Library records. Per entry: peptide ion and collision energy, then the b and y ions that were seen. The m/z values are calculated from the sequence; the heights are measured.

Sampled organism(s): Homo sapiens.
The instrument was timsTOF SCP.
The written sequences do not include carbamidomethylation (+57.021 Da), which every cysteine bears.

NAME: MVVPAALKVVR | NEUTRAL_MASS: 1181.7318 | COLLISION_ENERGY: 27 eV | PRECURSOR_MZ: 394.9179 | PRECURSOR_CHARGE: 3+
mass,abundance,assignment
853.562,33.7,y8
756.509,100.0,y7
685.472,39.8,y6
614.435,40.2,y5
501.351,35.2,y4
476.819,34.5,y9^2
427.285,81.1,y8^2
427.237,38.3,b4
378.758,29.2,y7^2
373.256,59.9,y3
343.240,22.4,y6^2
307.721,38.6,y5^2
274.187,7.6,y2
231.116,9.5,b2
END

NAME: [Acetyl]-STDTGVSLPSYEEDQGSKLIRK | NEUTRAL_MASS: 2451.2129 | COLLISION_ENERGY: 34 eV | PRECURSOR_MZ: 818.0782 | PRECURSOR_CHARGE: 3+
mass,abundance,assignment
1552.797,4.1,y13
1302.701,5.5,y11
1173.659,3.6,y10
1162.092,8.6,y21^2
1111.569,10.9,y20^2
1054.055,12.1,y19^2
1044.616,6.4,y9
1003.531,39.7,y18^2
975.021,26.2,y17^2
929.589,13.9,y8
925.486,75.6,y16^2
881.970,19.8,y15^2
825.428,100.0,y14^2
803.378,7.8,b8
801.531,3.9,y7
776.902,14.6,y13^2
744.509,9.3,y6
733.386,12.7,y12^2
690.294,11.1,b7
657.477,11.2,y5
651.854,13.4,y11^2
603.262,41.4,b6
587.333,10.3,y10^2
529.382,6.2,y4
504.194,39.7,b5
447.172,55.1,b4
416.298,11.9,y3
346.124,44.4,b3
303.214,3.6,y2
END

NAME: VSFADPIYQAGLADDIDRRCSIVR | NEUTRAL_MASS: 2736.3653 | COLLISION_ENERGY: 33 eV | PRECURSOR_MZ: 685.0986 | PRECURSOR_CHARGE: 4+
mass,abundance,assignment
1167.087,71.8,y20^2
1109.573,48.9,y19^2
1004.505,35.4,y17^2
946.536,33.3,y7
922.973,34.4,y16^2
858.944,60.4,y15^2
823.426,44.8,y14^2
794.915,65.6,y13^2
790.435,54.2,y6
738.373,57.3,y12^2
730.377,51.0,b7
702.854,64.6,y11^2
645.341,76.1,y10^2
634.334,54.2,y5
587.827,35.4,y9^2
531.285,55.2,y8^2
520.240,46.9,b5
474.303,47.9,y4
473.772,73.9,y7^2
405.213,100.0,b4
395.721,53.1,y6^2
334.176,48.9,b3
END

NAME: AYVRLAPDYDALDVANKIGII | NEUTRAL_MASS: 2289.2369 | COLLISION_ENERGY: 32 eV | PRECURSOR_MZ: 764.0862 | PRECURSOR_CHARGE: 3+
mass,abundance,assignment
1235.605,57.1,b11
1164.568,30.6,b10
1080.078,39.8,b20^2
1049.542,32.6,b9
1023.536,49.0,b19^2
942.562,36.7,y9
938.484,100.0,b17^2
886.478,22.4,b8
781.896,73.5,b14^2
732.362,60.2,b13^2
728.466,73.5,y7
674.848,58.2,b12^2
674.398,52.1,b6
657.429,24.5,y6
618.306,58.2,b11^2
603.361,37.7,b5
582.788,65.3,b10^2
543.386,95.9,y5
528.327,85.7,y10^2
490.277,27.5,b4
414.271,73.5,y8^2
334.176,31.6,b3
END

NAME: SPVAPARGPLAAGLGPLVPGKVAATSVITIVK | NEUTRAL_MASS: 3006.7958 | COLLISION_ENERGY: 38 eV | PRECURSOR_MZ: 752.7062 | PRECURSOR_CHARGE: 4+
mass,abundance,assignment
1383.857,61.1,y14
1258.727,60.0,b14
1168.676,60.0,b26^2
1145.643,77.8,b13
1088.621,54.4,b12
1002.619,25.6,y10
946.547,10.0,b10
931.582,57.8,y9
890.017,52.2,b20^2
860.545,100.0,y8
847.035,37.8,y17^2
763.446,22.2,b17^2
759.497,14.4,y7
741.966,52.2,y15^2
736.410,37.8,b8
706.904,10.0,b16^2
692.432,87.8,y14^2
679.389,57.8,b7
672.465,53.3,y6
658.378,78.9,b15^2
573.397,60.0,y5
573.325,80.0,b13^2
509.296,91.1,b11^2
460.313,24.4,y4
355.198,64.5,b4
284.160,48.9,b3
246.181,51.1,y2
END

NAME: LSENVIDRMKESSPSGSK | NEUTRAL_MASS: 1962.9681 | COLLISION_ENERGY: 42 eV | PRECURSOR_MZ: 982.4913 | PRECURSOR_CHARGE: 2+
mass,abundance,assignment
906.453,68.1,y9
562.283,39.1,y6
475.251,34.8,y5
291.166,100.0,y3
234.145,84.1,y2
END

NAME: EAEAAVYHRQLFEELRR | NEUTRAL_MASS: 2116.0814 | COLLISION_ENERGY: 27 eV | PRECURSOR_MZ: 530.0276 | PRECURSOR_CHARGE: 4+
mass,abundance,assignment
962.542,14.7,y7
692.384,70.6,y10^2
573.347,54.4,y4
444.304,76.5,y3
330.130,100.0,b3
END